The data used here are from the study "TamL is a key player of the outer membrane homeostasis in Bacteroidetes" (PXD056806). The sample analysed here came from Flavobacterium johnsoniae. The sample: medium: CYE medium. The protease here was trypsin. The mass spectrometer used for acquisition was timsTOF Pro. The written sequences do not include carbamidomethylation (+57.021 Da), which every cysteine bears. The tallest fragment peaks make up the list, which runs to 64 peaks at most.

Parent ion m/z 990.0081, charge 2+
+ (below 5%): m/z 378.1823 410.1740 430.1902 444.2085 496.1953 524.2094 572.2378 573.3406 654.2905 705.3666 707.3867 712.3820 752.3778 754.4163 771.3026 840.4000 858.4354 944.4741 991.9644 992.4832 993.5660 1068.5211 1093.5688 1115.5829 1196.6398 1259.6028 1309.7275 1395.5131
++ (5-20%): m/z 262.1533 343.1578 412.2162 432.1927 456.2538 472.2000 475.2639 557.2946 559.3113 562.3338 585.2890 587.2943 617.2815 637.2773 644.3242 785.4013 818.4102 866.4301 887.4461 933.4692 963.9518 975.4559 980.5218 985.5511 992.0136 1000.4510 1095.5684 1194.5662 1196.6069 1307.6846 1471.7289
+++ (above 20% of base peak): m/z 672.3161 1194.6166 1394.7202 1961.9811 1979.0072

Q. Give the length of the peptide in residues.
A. Number of residues: 17.

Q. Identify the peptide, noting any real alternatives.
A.
  IEDNISLTNLDYLNVSR	0.99

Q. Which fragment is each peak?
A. {"262.1533": "y2", "475.2639": "y4", "866.4301": "y7", "1093.5688": "y9", "1194.6166": "y10", "1307.6846": "y11", "1394.7202": "y12", "754.4163": "y13++", "933.4692": "y16++", "472.2000": "b4", "585.2890": "b5", "672.3161": "b6", "785.4013": "b7", "1095.5684": "b10-H2O", "444.2085": "a4", "557.2946": "a5", "644.3242": "a6", "1979.0072": "prec"}

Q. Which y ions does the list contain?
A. y2, y4, y7, y9, y10, y11, y12, y13 and y16.